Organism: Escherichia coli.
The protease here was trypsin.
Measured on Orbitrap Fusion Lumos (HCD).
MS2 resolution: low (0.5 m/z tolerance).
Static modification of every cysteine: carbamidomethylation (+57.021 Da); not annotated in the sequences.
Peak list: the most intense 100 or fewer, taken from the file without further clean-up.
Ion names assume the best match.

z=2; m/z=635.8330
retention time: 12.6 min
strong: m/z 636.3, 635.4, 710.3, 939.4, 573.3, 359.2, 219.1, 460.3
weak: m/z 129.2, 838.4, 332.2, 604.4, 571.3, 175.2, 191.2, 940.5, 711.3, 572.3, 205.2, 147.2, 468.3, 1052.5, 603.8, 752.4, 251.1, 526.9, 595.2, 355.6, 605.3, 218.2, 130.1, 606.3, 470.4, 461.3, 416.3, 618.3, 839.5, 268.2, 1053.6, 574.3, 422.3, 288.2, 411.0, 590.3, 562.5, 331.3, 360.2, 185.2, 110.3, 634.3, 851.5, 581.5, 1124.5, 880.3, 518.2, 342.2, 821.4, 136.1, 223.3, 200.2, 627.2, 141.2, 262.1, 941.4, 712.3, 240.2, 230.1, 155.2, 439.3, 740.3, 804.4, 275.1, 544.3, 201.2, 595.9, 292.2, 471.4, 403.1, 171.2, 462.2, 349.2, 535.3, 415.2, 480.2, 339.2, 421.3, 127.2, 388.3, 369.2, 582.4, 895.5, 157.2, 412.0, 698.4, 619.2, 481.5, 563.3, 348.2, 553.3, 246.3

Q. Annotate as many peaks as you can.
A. y1 at 175.2 | y2 at 262.1 | y3 at 359.2 | y4 at 460.3 | y5 at 573.3 | y6 at 710.3 | y7 at 838.4 | y8 at 939.4 | y8++ at 470.4 | y9 at 1052.5 | y9++ at 526.9 | y10++ at 562.5 | b2 at 219.1 | b3 at 332.2 | b6 at 698.4 | y3-NH3 at 342.2 | y7-NH3 at 821.4 | b4-H2O at 415.2 | a2 at 191.2 | y3 iso1 at 360.2 | y4 iso1 at 461.3 | y5 iso1 at 574.3 | y6 iso1 at 711.3 | y7 iso1 at 839.5 | y8 iso1 at 940.5 | y9 iso1 at 1053.6

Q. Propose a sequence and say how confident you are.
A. M[+15.9949]ALTQHLTPSR, 99%

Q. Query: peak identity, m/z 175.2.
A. Peak m/z 175.2 -> y1: the last residue (R), charge 1+.

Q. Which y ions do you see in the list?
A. y1, y2, y3, y4, y5, y6, y7, y8, y9 and y10.